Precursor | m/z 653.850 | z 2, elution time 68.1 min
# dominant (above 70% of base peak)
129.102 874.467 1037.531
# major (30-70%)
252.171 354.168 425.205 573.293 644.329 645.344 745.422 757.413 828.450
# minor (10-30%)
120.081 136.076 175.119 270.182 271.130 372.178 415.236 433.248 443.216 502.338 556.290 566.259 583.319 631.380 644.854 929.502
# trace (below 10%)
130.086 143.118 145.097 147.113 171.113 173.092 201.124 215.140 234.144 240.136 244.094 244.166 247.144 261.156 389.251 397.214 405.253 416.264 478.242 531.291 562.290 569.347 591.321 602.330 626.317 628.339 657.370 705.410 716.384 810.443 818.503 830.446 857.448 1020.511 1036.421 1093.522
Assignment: [+27.9949]-LKYENELTLR
Certainty: strong, 90%
Could also be: -
Modifications: formylation on the N-terminus; Calculated mass: 1305.6929 Da; Matched intensity: 43%; Backbone bonds with an ion: 8 of 9; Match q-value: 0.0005; Observed mass: 1305.685 Da; Order not shown by the fragments: T8-L9
Peak labels: {"y8": 1037.531, "y7": 874.467, "y6": 745.422, "b2-H2O": 252.171, "parent-NH3++": 645.344, "parent-H2O++": 644.854, "Imm-Y": 136.076, "y1": 175.119, "y4": 502.338, "b3-H2O": 415.236, "b3": 433.248, "y9++": 583.319, "y5": 631.380, "b2": 270.182, "y3": 389.251, "b4": 562.290, "a3": 405.253, "y7-NH3": 857.448, "y8-NH3": 1020.511, "internal LT": 215.140, "internal EN": 244.094}

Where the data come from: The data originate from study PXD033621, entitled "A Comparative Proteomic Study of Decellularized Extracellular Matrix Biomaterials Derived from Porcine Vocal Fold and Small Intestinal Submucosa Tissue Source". This sample is of Sus scrofa origin. Sample conditions: material: vocal fold; treatment: decellularized. Proteins were cut into peptides with trypsin. Mass spectrometer used: Orbitrap Fusion.